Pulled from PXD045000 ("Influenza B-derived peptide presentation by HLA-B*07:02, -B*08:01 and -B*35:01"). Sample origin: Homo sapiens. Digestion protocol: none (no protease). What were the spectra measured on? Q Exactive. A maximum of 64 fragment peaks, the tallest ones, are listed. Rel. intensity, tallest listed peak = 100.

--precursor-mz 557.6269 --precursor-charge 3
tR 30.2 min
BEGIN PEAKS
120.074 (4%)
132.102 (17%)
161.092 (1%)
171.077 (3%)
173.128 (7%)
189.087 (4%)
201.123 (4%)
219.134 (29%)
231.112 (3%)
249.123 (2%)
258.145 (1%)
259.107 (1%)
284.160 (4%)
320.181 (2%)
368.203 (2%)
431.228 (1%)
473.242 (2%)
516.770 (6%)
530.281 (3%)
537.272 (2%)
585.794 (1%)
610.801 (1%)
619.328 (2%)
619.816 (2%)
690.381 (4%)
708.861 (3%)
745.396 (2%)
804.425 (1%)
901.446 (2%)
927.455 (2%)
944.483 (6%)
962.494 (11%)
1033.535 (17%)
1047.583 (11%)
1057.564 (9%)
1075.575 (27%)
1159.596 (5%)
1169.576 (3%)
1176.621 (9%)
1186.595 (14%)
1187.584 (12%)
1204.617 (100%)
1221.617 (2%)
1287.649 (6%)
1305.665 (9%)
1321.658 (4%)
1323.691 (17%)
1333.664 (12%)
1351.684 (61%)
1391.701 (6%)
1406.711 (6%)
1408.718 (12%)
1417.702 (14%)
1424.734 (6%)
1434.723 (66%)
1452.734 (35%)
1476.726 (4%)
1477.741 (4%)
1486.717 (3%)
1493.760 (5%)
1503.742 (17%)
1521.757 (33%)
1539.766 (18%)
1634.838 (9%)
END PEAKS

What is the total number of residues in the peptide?
15 amino acid residues.

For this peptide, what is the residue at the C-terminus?
Leucine or isoleucine (L/I)

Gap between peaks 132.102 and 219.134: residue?
Peak-to-peak difference 87.032; matches serine (S), residue mass 87.032.

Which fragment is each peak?
y1+ 132.102
TS-CO internal 161.092
TS-H2O internal 171.077
TS internal 189.087
y2-H2O+ 201.123
y2+ 219.134
FT-H2O internal 231.112
FT internal 249.123
y3+ 320.181
b3+ 368.203
b8++ 431.228
b6+ 690.381
b7+ 804.425
b9-H2O+ 944.483
b9+ 962.494
a10+ 1047.583
b10-H2O+ 1057.564
b10+ 1075.575
a11+ 1176.621
b11-NH3+ 1187.584
b11+ 1204.617
a12+ 1323.691
b12-H2O+ 1333.664
b12+ 1351.684
a13+ 1424.734
b13-H2O+ 1434.723
b13+ 1452.734
b14-H2O+ 1521.757
b14+ 1539.766

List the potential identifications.
NPRKGHNGTIEFTSL
Reliability: very high, 99%

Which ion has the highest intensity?
m/z 1204.617 is due to b11+, that is, the first 11 residues (NPRKGHNGTIE), charge 1+.

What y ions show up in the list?
y1, y2 and y3.

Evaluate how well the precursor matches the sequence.
The m/z calculates to 557.6251, so the error is +3.1 ppm.

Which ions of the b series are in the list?
b3, b6, b7, b8, b9, b10, b11, b12, b13 and b14.